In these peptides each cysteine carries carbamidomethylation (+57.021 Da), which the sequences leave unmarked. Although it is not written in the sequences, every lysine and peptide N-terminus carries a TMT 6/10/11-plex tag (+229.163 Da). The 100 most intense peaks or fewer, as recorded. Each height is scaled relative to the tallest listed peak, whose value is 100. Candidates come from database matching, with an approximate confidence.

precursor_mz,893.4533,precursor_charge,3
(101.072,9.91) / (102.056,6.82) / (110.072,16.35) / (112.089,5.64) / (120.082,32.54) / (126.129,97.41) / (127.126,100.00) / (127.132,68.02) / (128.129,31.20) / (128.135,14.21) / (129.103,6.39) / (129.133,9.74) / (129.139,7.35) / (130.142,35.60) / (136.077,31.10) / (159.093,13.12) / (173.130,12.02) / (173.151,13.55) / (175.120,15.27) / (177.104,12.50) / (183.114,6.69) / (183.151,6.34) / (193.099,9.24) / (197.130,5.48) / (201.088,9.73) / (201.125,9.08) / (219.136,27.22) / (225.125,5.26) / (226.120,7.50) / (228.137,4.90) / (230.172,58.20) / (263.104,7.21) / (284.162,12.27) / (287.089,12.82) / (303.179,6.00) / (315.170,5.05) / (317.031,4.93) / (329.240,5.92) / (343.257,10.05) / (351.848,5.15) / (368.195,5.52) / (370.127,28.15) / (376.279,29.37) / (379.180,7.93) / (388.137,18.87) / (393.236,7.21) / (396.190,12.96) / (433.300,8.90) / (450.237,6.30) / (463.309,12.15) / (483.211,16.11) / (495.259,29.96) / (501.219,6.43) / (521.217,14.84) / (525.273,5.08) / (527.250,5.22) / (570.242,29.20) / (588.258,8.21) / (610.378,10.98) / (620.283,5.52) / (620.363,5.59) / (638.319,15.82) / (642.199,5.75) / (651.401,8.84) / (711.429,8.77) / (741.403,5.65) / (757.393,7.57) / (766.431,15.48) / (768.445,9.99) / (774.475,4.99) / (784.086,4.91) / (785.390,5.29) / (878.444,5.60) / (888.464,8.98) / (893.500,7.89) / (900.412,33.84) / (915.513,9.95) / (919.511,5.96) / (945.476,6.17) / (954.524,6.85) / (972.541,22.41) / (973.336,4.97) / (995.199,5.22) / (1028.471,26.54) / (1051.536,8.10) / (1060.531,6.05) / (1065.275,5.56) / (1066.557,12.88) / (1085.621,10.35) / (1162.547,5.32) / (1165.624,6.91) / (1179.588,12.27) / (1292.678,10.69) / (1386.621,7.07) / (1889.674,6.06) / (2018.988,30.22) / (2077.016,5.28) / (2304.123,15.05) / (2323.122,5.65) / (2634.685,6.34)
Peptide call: YMNFDQIEDFKEVADGVTV [firm, 99%]
Elemental formula: C115[13C]8H186N24[15N]2O38S
Theoretical neutral mass: 2677.3351 Da
Matched intensity: 49%
From protein: Aconitate hydratase B (acnB, Q0K3Q9)
Taxon: Cupriavidus necator
Neutral mass: 2677.338 Da
Order not fixed by the main ion series: M2-N3, I7-K11, V13-D15, G16-V17, T18-V19
What each peak is:
y2 219.136
b1 393.236
b3 638.319
b4 785.390
b5 900.412
b6 1028.471
b11++ 945.476
b12 2018.988
b15 2304.123
y2-H2O 201.125
a4 757.393
internal DFK 620.363
imm. Q 101.072
imm. E 102.056
imm. F 120.082
imm. Y 136.077
intact tag 230.172
reporter 126.129
reporter 127.126
reporter 127.132
reporter 128.129
reporter 128.135
reporter 129.133
reporter 129.139
reporter 130.142

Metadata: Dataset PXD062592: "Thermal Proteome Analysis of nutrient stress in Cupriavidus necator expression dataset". Derived from Cupriavidus necator H16. Recorded for this sample: strain: H16; material: cells. Cleavage enzyme: trypsin. Instrument | Q Exactive. Charge deconvolution was applied to those fragments whose charge was readable.